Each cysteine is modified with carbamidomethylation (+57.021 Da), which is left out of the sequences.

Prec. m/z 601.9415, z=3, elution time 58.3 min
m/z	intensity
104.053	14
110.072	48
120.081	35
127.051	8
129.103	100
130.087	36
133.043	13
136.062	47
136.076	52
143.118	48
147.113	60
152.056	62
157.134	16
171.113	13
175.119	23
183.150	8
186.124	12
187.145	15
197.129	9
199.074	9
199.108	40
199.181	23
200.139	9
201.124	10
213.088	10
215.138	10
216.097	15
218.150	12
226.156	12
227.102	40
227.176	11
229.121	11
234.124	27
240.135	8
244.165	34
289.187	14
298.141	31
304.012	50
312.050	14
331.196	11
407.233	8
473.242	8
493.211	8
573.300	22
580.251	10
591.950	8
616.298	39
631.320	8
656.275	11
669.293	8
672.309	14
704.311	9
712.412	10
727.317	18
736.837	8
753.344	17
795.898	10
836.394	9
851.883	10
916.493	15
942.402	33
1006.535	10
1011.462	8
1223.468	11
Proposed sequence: AVPEALCYM(ox)HPDDAAK, probability 0.99
PTMs: oxidation on M9
Molecular formula: C77H118N20O26S2
Bonds covered: 8 of 15
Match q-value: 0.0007
Source protein: Nitrate reductase (napA, A0AAI8QH72)
Protein's organism: Helicobacter cinaedi
Neutral mass: 1802.803 Da
Residues whose order the peaks leave open: A1-V2, P3-E4, A5-L6, C7-M9, P11-D13
Fragment matches: 104.053 [immonium M]; 110.072 [immonium H]; 129.103 [y1-H2O]; 130.087 [y1-NH3]; 133.043 [immonium C(cam)]; 136.076 [immonium Y]; 143.118 [a2]; 147.113 [y1]; 171.113 [b2]; 200.139 [y2-H2O]; 201.124 [y2-NH3]; 218.150 [y2]; 289.187 [y3]; 298.141 [internal PEA]; 616.298 [y6]; 672.309 [y12-CH4SO++]; 704.311 [y12++]; 753.344 [y7]; 836.394 [y8-CH4SO]; 1223.468 [y10]

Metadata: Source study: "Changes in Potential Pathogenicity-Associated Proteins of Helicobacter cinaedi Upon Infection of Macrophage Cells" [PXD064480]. Organism: Helicobacter cinaedi CCUG 18818 = ATCC BAA-847. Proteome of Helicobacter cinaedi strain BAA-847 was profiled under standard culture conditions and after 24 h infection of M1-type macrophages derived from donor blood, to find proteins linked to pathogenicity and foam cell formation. Conditions of this sample: strain: ATCC BAA-847. Proteins were subjected to digestion with trypsin. Data acquired on Q Exactive HF.